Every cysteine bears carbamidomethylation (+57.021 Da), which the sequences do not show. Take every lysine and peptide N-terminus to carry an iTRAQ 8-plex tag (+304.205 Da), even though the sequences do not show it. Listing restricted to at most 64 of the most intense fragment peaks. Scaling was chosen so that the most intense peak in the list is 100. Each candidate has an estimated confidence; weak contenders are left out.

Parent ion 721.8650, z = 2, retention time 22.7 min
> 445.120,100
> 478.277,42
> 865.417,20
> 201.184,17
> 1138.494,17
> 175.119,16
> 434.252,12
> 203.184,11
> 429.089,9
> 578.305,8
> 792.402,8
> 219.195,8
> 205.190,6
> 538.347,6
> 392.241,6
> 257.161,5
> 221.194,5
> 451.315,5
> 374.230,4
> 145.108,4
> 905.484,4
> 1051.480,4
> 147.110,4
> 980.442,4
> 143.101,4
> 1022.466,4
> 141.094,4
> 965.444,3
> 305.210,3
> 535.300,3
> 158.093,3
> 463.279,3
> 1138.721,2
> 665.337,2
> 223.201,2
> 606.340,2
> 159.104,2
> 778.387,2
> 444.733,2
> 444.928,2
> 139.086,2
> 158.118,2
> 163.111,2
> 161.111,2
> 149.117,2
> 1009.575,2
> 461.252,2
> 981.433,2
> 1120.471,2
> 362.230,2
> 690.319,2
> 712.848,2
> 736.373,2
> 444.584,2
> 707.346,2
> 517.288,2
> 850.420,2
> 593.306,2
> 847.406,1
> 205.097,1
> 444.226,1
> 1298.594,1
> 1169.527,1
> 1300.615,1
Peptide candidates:
1) SADSANDGFVR: confident
Monoisotopic mass: 1441.7104 Da
Explained intensity: 34%
Cleavage: one end was not made by the enzyme
Stretches of unproven order: none
Peak assignments:
478.28  y4
865.42  y8
175.12  y1
578.31  b3
392.24  b1
257.16  y2-NH3
1051.48  y10
980.44  y9
1022.47  b8
965.44  b7
305.21  whole tag
158.09  y1-NH3
463.28  b2
665.34  b4
778.39  y7
461.25  y4-NH3
981.43  y9 13C
690.32  y6-NH3
712.85  prec-H2O++
736.37  b5
707.35  y6
850.42  b6
593.31  y5
847.41  y8-H2O
1169.53  b9

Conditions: The biological material was derived from Rattus rattus. The sample: material: INS-1E insulinoma cells; strain: INS-1E. The proteins had been digested by trypsin. Mass spectrometer: LTQ Orbitrap Velos. Fragmentation method: HCD.